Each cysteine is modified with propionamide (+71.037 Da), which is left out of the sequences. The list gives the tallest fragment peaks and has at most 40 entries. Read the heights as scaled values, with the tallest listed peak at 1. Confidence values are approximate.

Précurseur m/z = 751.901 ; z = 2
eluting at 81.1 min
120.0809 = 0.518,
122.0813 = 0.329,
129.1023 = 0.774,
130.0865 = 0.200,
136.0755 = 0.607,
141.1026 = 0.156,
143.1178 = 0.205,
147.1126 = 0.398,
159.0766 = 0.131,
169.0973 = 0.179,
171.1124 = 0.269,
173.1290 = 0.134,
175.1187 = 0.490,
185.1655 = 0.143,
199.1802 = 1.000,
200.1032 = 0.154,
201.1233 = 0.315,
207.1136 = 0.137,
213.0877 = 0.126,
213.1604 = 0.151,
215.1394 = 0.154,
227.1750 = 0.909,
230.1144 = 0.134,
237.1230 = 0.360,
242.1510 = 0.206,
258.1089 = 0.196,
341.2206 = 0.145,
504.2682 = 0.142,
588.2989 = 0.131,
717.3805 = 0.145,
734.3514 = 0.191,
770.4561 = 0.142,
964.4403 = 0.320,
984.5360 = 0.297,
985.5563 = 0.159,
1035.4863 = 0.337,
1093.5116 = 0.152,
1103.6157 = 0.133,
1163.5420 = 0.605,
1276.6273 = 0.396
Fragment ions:
y1-H2O 129.1023
y1-NH3 130.0865
y1 147.1126
a2 199.1802
int. GAA 200.1032
b2 227.1750
int. LGA 242.1510
y4 504.2682
y6 734.3514
y8 964.4403
y9 1035.4863
y11 1163.5420
y12 1276.6273
Rank 1: ILLGAATETELEDK [99%]
Mods: none | Molecular formula: C65H111N15O25 | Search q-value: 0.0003 | Precursor neutral mass: 1501.787 Da | Residues the ladder does not order: G4-A5, T7-E8, T9-E10, L11-D13

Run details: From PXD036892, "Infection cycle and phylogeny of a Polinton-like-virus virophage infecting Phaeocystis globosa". Experimental condition: method: Q Exactive HF. The proteins were cleaved with trypsin. Fragment ions were generated by HCD.